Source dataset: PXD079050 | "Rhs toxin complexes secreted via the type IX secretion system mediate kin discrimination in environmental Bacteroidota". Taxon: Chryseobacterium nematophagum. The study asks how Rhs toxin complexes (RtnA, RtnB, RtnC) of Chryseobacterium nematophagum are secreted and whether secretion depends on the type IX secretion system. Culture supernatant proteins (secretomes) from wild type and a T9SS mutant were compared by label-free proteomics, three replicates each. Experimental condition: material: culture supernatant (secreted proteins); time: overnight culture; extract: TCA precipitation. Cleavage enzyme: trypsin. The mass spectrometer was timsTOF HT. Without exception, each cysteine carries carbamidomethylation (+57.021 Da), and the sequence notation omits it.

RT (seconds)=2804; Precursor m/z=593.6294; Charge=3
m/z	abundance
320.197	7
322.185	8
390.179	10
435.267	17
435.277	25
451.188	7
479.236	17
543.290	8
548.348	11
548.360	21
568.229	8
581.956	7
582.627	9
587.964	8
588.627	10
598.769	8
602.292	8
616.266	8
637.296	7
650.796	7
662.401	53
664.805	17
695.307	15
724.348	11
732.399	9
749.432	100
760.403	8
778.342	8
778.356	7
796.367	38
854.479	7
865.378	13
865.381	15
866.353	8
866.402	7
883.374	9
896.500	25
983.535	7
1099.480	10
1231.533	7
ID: NNHITDTSFSNLLFR (prob. 0.99)
Formula: C78H119N23O25 | Theoretical neutral mass: 1777.8747 Da | Precursor mass error: -4.7 ppm | Intensity explained: 65% | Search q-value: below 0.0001 | Measured neutral mass: 1777.866 Da | Order taken from the database: N1-I4, T5-D6, F14-R15
Peak annotations: {"322.185": "y2", "435.267": "y3", "548.360": "y4", "662.401": "y5", "749.432": "y6", "896.500": "y7", "983.535": "y8", "479.236": "b4", "695.307": "b6", "796.367": "b7", "883.374": "b8", "1231.533": "b11", "616.266": "b11^2", "732.399": "y6-17", "778.342": "b7-18", "865.381": "b8-18", "866.353": "b8-17", "1099.480": "b10-18", "587.964": "prec-17^3"}